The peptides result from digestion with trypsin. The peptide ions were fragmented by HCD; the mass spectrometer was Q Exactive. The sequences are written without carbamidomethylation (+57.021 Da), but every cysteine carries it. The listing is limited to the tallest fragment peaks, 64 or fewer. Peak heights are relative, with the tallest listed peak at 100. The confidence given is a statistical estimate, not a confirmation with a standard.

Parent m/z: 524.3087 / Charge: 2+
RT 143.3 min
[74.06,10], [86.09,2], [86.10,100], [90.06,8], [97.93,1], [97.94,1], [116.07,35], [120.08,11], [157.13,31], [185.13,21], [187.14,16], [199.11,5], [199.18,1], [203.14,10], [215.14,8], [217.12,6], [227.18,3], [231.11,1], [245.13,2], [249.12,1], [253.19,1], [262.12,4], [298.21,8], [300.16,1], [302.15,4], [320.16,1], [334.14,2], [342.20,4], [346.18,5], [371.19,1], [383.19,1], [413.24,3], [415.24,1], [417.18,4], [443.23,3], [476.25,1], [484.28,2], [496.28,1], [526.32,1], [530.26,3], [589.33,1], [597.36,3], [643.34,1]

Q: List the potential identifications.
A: AILLDAFTIA
Confidence: 99%

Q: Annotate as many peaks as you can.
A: 74.06 is Imm-T; 86.10 is Imm-L/I; 90.06 is y1; 120.08 is Imm-F; 157.13 is a2; 185.13 is b2; 187.14 is int. TI-CO; 199.18 is int. IL-CO; 203.14 is y2; 215.14 is int. TI; 227.18 is int. IL; 231.11 is int. FT-H2O; 249.12 is int. FT; 298.21 is b3; 300.16 is int. LDA; 302.15 is int. AFT-H2O; 320.16 is int. AFT; 334.14 is int. DAF; 342.20 is int. LLD; 413.24 is int. LLDA; 526.32 is b5; 597.36 is b6